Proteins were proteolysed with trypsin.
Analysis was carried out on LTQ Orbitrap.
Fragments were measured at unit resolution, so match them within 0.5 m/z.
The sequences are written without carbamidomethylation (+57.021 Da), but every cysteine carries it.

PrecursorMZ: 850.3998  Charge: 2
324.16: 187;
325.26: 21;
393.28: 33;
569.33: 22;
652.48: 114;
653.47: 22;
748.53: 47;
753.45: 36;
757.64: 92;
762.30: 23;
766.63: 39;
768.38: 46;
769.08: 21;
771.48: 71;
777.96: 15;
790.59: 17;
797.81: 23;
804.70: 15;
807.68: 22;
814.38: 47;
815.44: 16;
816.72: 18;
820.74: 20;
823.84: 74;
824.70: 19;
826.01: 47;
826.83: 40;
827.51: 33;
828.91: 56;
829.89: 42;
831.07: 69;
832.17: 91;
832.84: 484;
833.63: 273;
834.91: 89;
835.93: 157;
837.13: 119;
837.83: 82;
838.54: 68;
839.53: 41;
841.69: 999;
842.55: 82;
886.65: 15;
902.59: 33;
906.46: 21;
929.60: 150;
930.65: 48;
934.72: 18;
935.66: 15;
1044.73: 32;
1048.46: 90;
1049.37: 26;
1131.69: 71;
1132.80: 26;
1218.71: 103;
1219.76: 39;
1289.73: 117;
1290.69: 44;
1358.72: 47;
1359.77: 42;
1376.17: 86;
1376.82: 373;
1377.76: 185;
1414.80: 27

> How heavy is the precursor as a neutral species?
1698.785 Da, found by subtracting 1.00728 from the m/z and multiplying the difference by 2.

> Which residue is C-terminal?
Residue: arginine (R).

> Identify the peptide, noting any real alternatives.
1. WHSASSDYNPFLNR(+6.02) 99%

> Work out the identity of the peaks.
324.16,b2
393.28,b3-H2O
569.33,b5
652.48,y5
653.47,y5 isotope
753.45,b7-H2O
757.64,y13++
766.63,y6
771.48,b7
841.69,parent-H2O++
906.46,a8
929.60,y7
930.65,y7 isotope
1044.73,y8
1048.46,b9
1049.37,b9 isotope
1131.69,y9
1132.80,y9 isotope
1218.71,y10
1219.76,y10 isotope
1289.73,y11
1290.69,y11 isotope
1358.72,y12-H2O
1376.82,y12
1377.76,y12 isotope

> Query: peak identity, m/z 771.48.
m/z 771.48 is due to b7, that is, the first 7 residues (WHSASSD), charge 1+.

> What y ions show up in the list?
y5, y6, y7, y8, y9, y10, y11, y12 and y13.

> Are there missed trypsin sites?
No site was missed.

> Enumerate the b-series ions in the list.
b2, b5, b7 and b9.